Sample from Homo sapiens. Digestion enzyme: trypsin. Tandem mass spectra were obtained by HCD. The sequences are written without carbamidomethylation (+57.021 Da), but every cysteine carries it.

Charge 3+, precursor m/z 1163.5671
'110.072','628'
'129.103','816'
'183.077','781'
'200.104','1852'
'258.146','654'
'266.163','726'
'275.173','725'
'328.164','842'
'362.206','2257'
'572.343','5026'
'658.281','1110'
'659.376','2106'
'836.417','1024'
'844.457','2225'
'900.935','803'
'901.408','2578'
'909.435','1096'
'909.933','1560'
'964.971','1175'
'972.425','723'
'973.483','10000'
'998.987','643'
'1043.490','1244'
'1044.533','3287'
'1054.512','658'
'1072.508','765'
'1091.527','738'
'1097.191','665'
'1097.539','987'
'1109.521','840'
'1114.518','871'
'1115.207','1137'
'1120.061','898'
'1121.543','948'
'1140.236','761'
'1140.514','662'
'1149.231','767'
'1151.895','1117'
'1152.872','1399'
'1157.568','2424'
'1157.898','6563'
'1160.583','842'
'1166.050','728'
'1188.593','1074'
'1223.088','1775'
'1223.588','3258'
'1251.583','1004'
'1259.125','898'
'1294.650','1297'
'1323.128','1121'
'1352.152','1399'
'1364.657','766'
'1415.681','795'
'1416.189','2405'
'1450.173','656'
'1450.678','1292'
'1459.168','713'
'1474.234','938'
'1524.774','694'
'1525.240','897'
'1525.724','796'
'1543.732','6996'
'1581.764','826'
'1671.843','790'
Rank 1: AQQNTDKDAAAHLQTSHKPSAEDAEGQSPLSQK
Certainty: very high
Close rivals: none close
PTMs: none | Molecular formula: C143H230N46O56 | Mass error: +6.6 ppm | Intensity explained: 82% | Bond coverage: 20 of 32 | Taxon: Homo sapiens | Neutral mass: 3487.679 Da | Order not shown by the fragments: A1-Q2, N4-D6, T15-H17, P19-D23, G26-Q27, P29-L30, Q32-K33
Explained peaks: 110.072 [imm. H], 129.103 [y1-H2O], 183.077 [b2-NH3], 200.104 [b2], 258.146 [y2-NH3], 266.163 [internal-HK], 275.173 [y2], 328.164 [b3], 362.206 [y3], 572.343 [y5], 658.281 [b6], 659.376 [y6], 836.417 [y16²⁺], 844.457 [y8], 900.935 [b17-NH3²⁺], 901.408 [b8], 909.435 [b17²⁺], 909.933 [b17²⁺ 13C], 964.971 [b18-NH3²⁺], 972.425 [b9], 973.483 [y9], 998.987 [y19²⁺], 1043.490 [b10], 1044.533 [y10], 1054.512 [y20-NH3²⁺], 1114.518 [b11], 1157.568 [prec-H2O³⁺], 1157.898 [prec-NH3³⁺], 1223.088 [b23²⁺], 1223.588 [y23²⁺], 1251.583 [b12], 1259.125 [y24²⁺], 1294.650 [y25²⁺], 1323.128 [b25²⁺], 1352.152 [y26²⁺], 1364.657 [b13], 1415.681 [b27²⁺], 1416.189 [y27²⁺], 1450.173 [b28-H2O²⁺], 1450.678 [b28-NH3²⁺], 1459.168 [b28²⁺], 1525.724 [y15-H2O], 1543.732 [y15], 1671.843 [y16]